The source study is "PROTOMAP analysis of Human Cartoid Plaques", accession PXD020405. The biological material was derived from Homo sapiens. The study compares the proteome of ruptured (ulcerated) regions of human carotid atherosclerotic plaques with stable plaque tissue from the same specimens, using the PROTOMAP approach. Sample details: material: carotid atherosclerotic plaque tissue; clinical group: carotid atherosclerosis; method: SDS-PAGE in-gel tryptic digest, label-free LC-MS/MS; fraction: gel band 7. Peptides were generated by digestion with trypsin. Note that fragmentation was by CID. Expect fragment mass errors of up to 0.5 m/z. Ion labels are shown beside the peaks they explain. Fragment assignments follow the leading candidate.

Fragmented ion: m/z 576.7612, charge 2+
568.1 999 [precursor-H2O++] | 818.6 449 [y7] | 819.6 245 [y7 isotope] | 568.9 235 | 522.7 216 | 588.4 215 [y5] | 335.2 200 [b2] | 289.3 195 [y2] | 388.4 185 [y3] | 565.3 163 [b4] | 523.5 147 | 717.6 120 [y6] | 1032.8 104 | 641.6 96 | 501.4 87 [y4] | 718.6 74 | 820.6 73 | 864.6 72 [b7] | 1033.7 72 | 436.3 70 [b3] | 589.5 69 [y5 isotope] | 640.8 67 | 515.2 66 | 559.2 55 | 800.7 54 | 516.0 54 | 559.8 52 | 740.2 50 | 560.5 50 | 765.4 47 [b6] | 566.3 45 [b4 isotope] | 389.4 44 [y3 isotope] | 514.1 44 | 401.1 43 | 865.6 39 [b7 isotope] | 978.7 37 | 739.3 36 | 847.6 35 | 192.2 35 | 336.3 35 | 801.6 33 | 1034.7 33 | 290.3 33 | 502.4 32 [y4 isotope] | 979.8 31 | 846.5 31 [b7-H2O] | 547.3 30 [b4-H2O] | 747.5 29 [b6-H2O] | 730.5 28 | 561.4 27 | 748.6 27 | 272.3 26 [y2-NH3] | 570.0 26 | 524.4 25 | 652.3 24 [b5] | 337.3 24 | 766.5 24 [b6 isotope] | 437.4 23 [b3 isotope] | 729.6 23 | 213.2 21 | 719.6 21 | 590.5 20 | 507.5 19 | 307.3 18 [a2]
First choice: C(pam)C(cam)TESLVNR
Chance of being right: 0.90
Modifications: propionamide on C1 and carbamidomethylation on C2; Elemental formula: C44H77N15O17S2; Precursor error: +1.3 ppm; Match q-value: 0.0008; Precursor neutral mass: 1151.508 Da; Stretches of unproven order: C1-C2, N8-R9